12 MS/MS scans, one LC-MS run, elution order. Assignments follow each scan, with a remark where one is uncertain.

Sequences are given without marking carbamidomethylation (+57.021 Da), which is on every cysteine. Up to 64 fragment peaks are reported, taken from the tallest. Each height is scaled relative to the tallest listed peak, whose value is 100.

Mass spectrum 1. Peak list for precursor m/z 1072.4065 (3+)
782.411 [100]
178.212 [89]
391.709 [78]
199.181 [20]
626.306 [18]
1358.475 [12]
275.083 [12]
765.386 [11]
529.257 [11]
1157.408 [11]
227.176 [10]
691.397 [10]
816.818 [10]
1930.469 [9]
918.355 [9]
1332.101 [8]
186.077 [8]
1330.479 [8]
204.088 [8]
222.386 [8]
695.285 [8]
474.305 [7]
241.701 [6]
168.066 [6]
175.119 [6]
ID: LLCNGDNDCGDFSDEDDCESDPRPPCR - low, 60%
Fragment assignments: 782.411 -> y_6, 391.709 -> y_6++, 199.181 -> a_2, 275.083 -> internal CN, 765.386 -> y_6-NH3, 529.257 -> y_4, 227.176 -> b_2, 816.818 -> y_13++, 175.119 -> y_1

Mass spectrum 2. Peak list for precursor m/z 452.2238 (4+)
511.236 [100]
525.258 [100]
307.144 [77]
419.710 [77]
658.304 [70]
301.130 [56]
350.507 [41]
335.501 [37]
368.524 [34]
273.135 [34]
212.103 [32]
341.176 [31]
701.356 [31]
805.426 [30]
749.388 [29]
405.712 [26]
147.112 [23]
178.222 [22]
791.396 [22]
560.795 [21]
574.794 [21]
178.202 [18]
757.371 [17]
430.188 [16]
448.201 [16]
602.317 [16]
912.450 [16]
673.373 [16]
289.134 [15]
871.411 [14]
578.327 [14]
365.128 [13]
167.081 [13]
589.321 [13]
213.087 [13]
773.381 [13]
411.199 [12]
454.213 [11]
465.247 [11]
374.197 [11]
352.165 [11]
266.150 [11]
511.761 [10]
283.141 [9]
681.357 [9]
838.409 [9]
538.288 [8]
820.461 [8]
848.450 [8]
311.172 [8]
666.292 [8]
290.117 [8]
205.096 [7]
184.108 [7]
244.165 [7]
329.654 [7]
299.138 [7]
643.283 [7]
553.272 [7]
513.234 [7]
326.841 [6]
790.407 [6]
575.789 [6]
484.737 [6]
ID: HYFPRHPNVFGFCK - high, 99%
Mods: only the fixed ones; Precursor error: +2.3 ppm; Intensity explained: 64%; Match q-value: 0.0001; Order not shown by the fragments: H1-Y2, P4-R5
Fragment assignments: 511.236 -> y_4, 525.258 -> b_8++, 307.144 -> y_2, 419.710 -> b_6++, 658.304 -> y_5, 301.130 -> b_2, 350.507 -> b_8+++, 273.135 -> a_2, 212.103 -> internal PN, 701.356 -> b_5, 147.112 -> y_1, 574.794 -> b_9++, 757.371 -> y_6, 430.188 -> b_3-H2O, 448.201 -> b_3, 602.317 -> internal PRHPN, 289.134 -> y_2-H2O, 871.411 -> y_7, 365.128 -> internal GFC, 411.199 -> b_6-NH3++, 454.213 -> y_3, 352.165 -> internal FGF, 838.409 -> b_6, 538.288 -> internal FPRH, 311.172 -> internal PNV, 290.117 -> y_2-NH3, 205.096 -> internal FG, 184.108 -> internal PN-CO, 329.654 -> y_5++, 553.272 -> y_9++, 484.737 -> y_8++

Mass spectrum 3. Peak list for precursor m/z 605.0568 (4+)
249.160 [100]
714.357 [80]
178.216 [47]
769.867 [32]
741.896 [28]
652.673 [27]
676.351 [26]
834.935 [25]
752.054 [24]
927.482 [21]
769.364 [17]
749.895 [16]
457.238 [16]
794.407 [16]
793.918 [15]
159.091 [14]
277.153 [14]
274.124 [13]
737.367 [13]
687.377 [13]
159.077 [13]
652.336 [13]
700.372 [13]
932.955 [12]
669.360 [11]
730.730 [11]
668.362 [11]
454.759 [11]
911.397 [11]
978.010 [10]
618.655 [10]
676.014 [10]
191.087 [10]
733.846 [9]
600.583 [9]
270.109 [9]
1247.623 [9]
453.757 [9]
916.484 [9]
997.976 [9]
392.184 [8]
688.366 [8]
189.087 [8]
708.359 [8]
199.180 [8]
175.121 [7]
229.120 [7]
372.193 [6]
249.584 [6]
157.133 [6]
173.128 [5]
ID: YLDATGQWGKVGVEHRDQVMK - fairly high, 90%
Mods: none; Precursor error: +1.0 ppm; Intensity explained: 51%; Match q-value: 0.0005; Order not shown by the fragments: G6-Q7, G9-V13, H15-K21
Fragment assignments: 249.160 -> a_2, 714.357 -> y_19+++, 741.896 -> y_13++, 652.673 -> y_17+++ isotope, 834.935 -> y_14++, 752.054 -> y_20+++, 927.482 -> y_16++, 457.238 -> y_7++, 159.091 -> immonium W, 277.153 -> b_2, 159.077 -> internal TG, 652.336 -> y_17+++, 978.010 -> y_17++, 618.655 -> y_16+++, 676.014 -> y_18+++, 392.184 -> b_3, 688.366 -> b_13++, 229.120 -> internal LD

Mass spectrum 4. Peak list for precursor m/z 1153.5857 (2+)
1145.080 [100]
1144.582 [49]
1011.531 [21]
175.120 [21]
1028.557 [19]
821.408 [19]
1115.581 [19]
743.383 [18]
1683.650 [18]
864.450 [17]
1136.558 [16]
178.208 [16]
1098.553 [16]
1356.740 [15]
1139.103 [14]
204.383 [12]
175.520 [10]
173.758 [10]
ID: AYKSELEEQLSPVAEETRAR - fairly high, 90%
Mods: none; Precursor error: +0.8 ppm; Intensity explained: 77%; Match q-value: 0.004; Order not shown by the fragments: A1-E5, L6-E7, Q9-L10, P12-A19
Fragment assignments: 1145.080 -> prec-NH3++, 1144.582 -> prec-H2O++, 1011.531 -> y_9-NH3, 175.120 -> y_1, 1028.557 -> y_9, 821.408 -> b_7, 1115.581 -> y_10, 743.383 -> y_13++, 864.450 -> y_15++, 1098.553 -> y_10-NH3, 1356.740 -> y_12

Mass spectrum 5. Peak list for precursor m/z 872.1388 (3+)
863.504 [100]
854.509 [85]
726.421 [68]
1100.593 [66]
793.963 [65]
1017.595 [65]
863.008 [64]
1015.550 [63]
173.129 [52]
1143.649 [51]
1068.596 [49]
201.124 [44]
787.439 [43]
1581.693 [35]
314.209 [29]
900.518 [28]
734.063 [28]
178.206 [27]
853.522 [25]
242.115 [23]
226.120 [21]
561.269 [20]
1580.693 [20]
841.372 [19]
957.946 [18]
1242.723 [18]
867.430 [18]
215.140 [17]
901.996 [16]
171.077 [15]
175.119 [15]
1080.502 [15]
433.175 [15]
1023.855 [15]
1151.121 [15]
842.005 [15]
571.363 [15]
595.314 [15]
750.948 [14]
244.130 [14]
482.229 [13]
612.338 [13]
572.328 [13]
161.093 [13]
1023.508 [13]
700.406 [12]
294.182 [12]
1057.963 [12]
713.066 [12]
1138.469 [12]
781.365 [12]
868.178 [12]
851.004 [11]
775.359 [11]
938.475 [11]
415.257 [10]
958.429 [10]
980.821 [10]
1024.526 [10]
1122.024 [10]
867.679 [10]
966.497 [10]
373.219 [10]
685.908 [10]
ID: TVLTPATSHM[+15.9949]GSVTIRIPANKEFK - low, 60%
Fragment assignments: 1100.593 -> y_20++, 173.129 -> a_2, 201.124 -> b_2, 314.209 -> b_3, 1151.121 -> y_21++, 294.182 -> y_2, 415.257 -> b_4

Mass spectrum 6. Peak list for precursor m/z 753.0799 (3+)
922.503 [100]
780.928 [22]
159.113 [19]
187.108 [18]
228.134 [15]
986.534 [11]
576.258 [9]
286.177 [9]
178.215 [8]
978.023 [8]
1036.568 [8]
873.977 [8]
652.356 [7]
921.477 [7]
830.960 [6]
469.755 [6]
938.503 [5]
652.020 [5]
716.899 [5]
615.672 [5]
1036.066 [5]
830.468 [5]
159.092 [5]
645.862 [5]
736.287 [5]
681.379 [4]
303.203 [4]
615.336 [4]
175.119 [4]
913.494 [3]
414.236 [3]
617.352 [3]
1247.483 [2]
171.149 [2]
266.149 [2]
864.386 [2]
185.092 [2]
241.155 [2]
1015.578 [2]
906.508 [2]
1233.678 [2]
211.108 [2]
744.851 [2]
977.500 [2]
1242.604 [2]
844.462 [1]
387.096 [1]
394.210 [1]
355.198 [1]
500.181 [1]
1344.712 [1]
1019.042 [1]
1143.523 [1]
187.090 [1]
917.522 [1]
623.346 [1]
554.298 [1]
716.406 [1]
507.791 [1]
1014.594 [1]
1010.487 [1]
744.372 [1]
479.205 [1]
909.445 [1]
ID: SVVQPSVGAAAGPVVPPCPGRVR - high, 99%
Mods: only the fixed ones; Precursor error: +0.8 ppm; Intensity explained: 72%; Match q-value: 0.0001; Order not shown by the fragments: S1-V2, G8-A9, P13-V15, P16-V22
Fragment assignments: 922.503 -> y_19++, 780.928 -> y_16++, 159.113 -> a_2, 187.108 -> b_2, 228.134 -> internal VQ, 986.534 -> y_20++, 286.177 -> b_3, 978.023 -> y_20-NH3++, 1036.568 -> y_21++ isotope, 873.977 -> y_18++, 921.477 -> y_8-NH3, 469.755 -> y_8++, 938.503 -> y_8, 716.899 -> y_14++, 1036.066 -> y_21++, 830.468 -> y_17++, 645.862 -> y_12++, 681.379 -> y_13++, 175.119 -> y_1, 913.494 -> y_19-H2O++, 414.236 -> b_4, 617.352 -> y_11++, 185.092 -> internal PS

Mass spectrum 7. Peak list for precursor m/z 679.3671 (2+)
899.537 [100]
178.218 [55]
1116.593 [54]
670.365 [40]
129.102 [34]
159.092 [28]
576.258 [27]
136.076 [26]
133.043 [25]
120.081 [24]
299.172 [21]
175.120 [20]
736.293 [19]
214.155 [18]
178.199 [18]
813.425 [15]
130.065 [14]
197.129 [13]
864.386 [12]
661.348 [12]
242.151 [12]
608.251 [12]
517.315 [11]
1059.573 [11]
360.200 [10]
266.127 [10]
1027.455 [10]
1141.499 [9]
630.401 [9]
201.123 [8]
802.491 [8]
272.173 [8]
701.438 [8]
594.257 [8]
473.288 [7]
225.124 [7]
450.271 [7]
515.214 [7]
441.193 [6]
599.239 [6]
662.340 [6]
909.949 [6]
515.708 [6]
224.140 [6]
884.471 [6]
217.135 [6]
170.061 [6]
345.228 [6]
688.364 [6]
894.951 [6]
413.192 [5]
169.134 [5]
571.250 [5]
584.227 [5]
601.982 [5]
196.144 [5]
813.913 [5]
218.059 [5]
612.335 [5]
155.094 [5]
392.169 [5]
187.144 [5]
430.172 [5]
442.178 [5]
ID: QLGCPTAITAIGR - high, 99%
Mods: only the fixed ones; Precursor error: +0.9 ppm; Intensity explained: 42%; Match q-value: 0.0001; Order not shown by the fragments: Q1-L2, T9-A10, I11-G12
Fragment assignments: 899.537 -> y_9, 1116.593 -> y_11, 670.365 -> prec-H2O++, 133.043 -> immonium C(cam), 299.172 -> b_3, 175.120 -> y_1, 214.155 -> a_2, 242.151 -> b_2, 517.315 -> y_5, 1059.573 -> y_10, 630.401 -> y_6, 802.491 -> y_8, 701.438 -> y_7, 225.124 -> b_2-NH3, 450.271 -> y_9++, 441.193 -> b_4-H2O, 224.140 -> b_2-H2O, 345.228 -> y_3, 442.178 -> b_4-NH3

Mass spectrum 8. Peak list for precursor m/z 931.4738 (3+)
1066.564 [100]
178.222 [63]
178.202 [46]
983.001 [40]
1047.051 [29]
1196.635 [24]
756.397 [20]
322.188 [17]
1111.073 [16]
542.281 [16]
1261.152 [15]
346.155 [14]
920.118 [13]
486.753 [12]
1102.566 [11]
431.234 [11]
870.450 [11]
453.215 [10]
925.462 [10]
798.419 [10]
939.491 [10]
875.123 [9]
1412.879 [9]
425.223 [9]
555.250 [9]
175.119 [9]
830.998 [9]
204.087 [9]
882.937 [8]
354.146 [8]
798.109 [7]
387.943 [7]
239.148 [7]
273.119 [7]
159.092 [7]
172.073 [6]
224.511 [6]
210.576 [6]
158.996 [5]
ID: GNTEGLQKSLAELGGHLDRHVEEFR - fairly high, 90%
Mods: none; Precursor error: -0.2 ppm; Intensity explained: 29%; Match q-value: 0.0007; Order not shown by the fragments: G1-N2, E4-L6, A11-D18, R19-E23
Fragment assignments: 983.001 -> y_17++, 1047.051 -> y_18++, 322.188 -> y_2, 1111.073 -> y_19++, 486.753 -> y_7++, 1102.566 -> y_19-NH3++, 925.462 -> prec-H2O+++, 939.491 -> y_16++, 555.250 -> b_6-NH3, 175.119 -> y_1, 882.937 -> y_15++, 273.119 -> b_3, 172.073 -> b_2

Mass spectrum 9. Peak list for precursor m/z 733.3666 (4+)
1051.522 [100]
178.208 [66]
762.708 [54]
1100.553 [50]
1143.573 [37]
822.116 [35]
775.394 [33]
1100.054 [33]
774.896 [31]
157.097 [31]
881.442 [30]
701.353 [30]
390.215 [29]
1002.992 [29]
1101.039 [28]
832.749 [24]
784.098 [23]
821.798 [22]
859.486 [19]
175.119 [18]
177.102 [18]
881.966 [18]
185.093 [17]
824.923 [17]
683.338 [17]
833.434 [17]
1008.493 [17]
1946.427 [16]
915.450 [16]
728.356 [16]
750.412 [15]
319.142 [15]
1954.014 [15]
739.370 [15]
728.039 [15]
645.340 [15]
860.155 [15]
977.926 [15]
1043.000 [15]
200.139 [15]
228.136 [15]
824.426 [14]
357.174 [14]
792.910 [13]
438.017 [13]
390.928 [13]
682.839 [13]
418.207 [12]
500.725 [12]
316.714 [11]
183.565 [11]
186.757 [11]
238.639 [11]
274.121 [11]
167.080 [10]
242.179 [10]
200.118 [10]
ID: GFGGVQVSPPNENVAIHNPSRPWWER - fairly high, 90%
Mods: none; Precursor error: +0.0 ppm; Intensity explained: 51%; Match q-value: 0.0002; Order not shown by the fragments: G1-G4, Q6-V7, N11-E12, H17-E25
Fragment assignments: 1051.522 -> y_17++, 762.708 -> y_19+++, 1100.553 -> y_18++ isotope, 1143.573 -> y_19++, 775.394 -> y_12++ isotope, 1100.054 -> y_18++, 774.896 -> y_12++, 881.442 -> y_14++, 701.353 -> y_17+++, 390.215 -> a_5, 1002.992 -> y_16++, 175.119 -> y_1, 177.102 -> a_2, 824.923 -> y_13++ isotope, 683.338 -> y_10++ isotope, 319.142 -> b_4, 739.370 -> y_11++, 645.340 -> b_7, 1043.000 -> y_17-NH3++, 824.426 -> y_13++, 682.839 -> y_10++, 418.207 -> b_5

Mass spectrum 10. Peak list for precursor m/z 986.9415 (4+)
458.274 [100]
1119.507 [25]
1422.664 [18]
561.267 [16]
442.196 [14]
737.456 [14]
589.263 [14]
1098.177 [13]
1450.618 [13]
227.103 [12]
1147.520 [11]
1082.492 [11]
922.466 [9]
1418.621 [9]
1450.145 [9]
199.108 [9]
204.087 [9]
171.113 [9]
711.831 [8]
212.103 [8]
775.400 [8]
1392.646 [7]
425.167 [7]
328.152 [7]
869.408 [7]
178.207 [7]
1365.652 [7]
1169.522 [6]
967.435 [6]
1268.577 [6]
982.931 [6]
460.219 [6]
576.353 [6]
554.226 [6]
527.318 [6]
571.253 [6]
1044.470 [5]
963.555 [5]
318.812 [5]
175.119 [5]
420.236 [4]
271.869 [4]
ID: TPENFPNAGLTM[+15.9949]NYCRNPDADKGPWCFTTDPSVR - fairly high, 90%
Mods: oxidation on M12; Precursor error: +0.4 ppm; Intensity explained: 63%; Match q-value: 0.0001; Order not shown by the fragments: T1-P2, P6-K22, G23-P24, T28-D30, P31-V33
Fragment assignments: 458.274 -> y_4, 1119.507 -> y_29+++, 1422.664 -> y_12, 561.267 -> a_5, 442.196 -> b_4, 589.263 -> b_5, 227.103 -> internal PE, 1082.492 -> y_9, 922.466 -> y_8, 199.108 -> b_2, 171.113 -> a_2, 711.831 -> y_12++, 212.103 -> internal PN, 775.400 -> y_7, 425.167 -> b_4-NH3, 328.152 -> b_3, 1268.577 -> y_10, 571.253 -> b_5-H2O, 175.119 -> y_1

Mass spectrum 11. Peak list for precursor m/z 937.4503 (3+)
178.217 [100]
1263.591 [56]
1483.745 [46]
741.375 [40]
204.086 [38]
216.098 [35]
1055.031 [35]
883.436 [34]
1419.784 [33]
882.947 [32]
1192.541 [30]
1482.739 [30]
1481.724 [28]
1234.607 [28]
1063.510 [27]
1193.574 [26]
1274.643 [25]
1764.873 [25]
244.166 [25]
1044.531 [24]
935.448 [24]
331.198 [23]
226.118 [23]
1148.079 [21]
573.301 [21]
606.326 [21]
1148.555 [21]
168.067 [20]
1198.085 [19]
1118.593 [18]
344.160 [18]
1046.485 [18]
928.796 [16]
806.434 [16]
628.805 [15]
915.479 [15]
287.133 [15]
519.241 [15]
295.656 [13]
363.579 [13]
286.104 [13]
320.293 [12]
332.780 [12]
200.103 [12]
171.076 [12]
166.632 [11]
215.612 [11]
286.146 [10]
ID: LPTQDITFQTESSVAEQEAEFQSPK - fairly high, 90%
Mods: none; Precursor error: -0.1 ppm; Intensity explained: 23%; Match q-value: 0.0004; Order not shown by the fragments: L1-Q9, T10-E11, S12-V14, E18-E20, F21-Q22, P24-K25
Fragment assignments: 1263.591 -> y_11, 1192.541 -> y_10, 1063.510 -> y_9, 1274.643 -> b_11, 244.166 -> y_2, 1044.531 -> b_9, 935.448 -> y_8, 331.198 -> y_3, 606.326 -> y_5, 1046.485 -> y_9-NH3
Likely also present: SGAQATWTELPWPHEKVDGALCVEK/3 at m/z 937.13, with 216.098 -> b_3, 344.160 -> b_4, 1118.593 -> y_10, 1764.873 -> y_15

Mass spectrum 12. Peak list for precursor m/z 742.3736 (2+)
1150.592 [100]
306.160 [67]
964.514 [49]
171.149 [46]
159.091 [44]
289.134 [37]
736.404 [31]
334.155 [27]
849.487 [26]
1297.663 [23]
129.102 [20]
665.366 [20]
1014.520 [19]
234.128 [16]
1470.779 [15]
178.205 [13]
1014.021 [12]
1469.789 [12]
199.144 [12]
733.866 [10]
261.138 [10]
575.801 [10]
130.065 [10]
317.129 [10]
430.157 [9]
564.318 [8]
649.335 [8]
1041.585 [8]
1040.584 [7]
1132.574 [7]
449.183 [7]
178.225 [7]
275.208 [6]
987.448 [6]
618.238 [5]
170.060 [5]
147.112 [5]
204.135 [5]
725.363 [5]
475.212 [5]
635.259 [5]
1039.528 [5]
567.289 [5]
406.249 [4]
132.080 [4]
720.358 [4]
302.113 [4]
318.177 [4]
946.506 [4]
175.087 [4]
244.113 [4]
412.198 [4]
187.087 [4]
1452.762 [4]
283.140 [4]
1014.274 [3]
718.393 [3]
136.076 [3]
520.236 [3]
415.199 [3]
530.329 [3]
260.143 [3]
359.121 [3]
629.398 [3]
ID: WFWDLATGTMKK - high, 99%
Mods: none; Precursor error: -0.2 ppm; Intensity explained: 60%; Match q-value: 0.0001; Order not shown by the fragments: G8-T9
Fragment assignments: 1150.592 -> y_10, 306.160 -> a_2, 964.514 -> y_9, 159.091 -> immonium W, 736.404 -> y_7, 334.155 -> b_2, 849.487 -> y_8, 1297.663 -> y_11, 129.102 -> y_1-H2O, 665.366 -> y_6, 733.866 -> prec-NH3++, 575.801 -> y_10++, 564.318 -> y_5, 649.335 -> y_11++, 1132.574 -> y_10-H2O, 449.183 -> internal FWD, 275.208 -> y_2, 147.112 -> y_1, 635.259 -> b_4, 567.289 -> y_10-NH3++, 406.249 -> y_3, 302.113 -> internal WD, 946.506 -> y_9-H2O, 718.393 -> y_7-H2O, 520.236 -> b_3, 415.199 -> internal WDL, 260.143 -> internal MK

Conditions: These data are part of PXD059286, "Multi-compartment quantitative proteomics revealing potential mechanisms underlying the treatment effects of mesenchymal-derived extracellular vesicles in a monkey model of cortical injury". Taxonomy: Macaca mulatta. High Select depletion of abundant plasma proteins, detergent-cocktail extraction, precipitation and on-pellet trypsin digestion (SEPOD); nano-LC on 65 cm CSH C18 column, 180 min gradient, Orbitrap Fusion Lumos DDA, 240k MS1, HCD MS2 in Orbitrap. Protein cleavage by trypsin. Peptides were fragmented with HCD and the spectra were recorded on Orbitrap Fusion Lumos.